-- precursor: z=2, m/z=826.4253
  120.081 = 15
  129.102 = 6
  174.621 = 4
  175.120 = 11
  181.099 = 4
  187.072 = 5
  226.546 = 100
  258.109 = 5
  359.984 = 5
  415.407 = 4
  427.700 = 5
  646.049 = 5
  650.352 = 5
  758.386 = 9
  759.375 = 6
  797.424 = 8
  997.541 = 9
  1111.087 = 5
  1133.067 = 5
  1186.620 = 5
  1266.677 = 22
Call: AGEQPTASLFGAYALR (prob. 0.90)
PTMs: none
Share of listed intensity explained: 31%
Bonds covered: 6 of 15
Protein: non-specific serine/threonine protein kinase (FOMPIDRAFT_1032387, S8DT84)
Neutral mass: 1650.836 Da
Order taken from the database: A1-E3, P5-A7, S8-L9, G11-L15
Annotation: 120.081 immonium F | 175.120 y1 | 258.109 b3 | 650.352 y6 | 797.424 y7 | 997.541 y9 | 1266.677 y12

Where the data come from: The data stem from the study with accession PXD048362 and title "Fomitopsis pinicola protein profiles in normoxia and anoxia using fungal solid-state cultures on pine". Taxon: Fomitopsis pinicola. The protease used was trypsin. Instrument = Orbitrap Exploris 480.